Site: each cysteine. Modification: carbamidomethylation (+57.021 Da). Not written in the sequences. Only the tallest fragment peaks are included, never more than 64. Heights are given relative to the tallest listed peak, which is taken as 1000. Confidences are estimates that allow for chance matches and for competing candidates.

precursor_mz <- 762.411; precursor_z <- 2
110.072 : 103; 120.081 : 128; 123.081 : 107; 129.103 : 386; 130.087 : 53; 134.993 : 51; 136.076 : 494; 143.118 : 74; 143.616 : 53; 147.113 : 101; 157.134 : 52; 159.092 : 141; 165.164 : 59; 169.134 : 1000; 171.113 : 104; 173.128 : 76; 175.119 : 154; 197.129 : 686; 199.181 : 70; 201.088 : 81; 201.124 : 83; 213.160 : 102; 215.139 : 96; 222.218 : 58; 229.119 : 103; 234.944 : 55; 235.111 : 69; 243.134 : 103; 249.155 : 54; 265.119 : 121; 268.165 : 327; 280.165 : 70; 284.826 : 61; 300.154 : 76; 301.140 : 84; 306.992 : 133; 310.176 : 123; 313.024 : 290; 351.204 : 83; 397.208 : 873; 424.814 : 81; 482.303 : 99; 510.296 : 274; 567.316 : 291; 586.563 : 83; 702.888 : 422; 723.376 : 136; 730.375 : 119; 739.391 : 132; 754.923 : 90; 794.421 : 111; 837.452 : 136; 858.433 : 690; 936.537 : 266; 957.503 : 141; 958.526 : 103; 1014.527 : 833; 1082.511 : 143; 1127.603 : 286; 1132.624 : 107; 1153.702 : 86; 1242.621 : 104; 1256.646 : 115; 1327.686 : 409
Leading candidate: PVAEIGVGAYGTVYK
Probability correct: 0.99
Also possible: none
PTMs: none | Chemical formula: C71H110N16O21 | Calculated mass: 1522.8031 Da | Matched intensity: 65% | Protein match: Cyclin-dependent kinase 4 (CDK4, P11802) | Measured neutral mass: 1522.807 Da
Annotated peaks: y1 at 147.11, y2 at 310.18, y6 at 730.38, y8 at 858.43, y11 at 1127.60, y12 at 1256.65, y13 at 1327.69, b2 at 197.13, b3 at 268.17, b4 at 397.21, b5 at 510.30, b6 at 567.32, b10 at 957.50, b11 at 1014.53, y1-H2O at 129.10, y1-NH3 at 130.09, a2 at 169.13, VA-CO internal at 143.12, VA internal at 171.11, TV-CO internal at 173.13, AE internal at 201.09, TV internal at 201.12, EI-CO internal at 215.14, EI internal at 243.13, VAE internal at 300.15, immonium Y at 136.08

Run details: Taxon: Homo sapiens. Acquired with HCD fragmentation.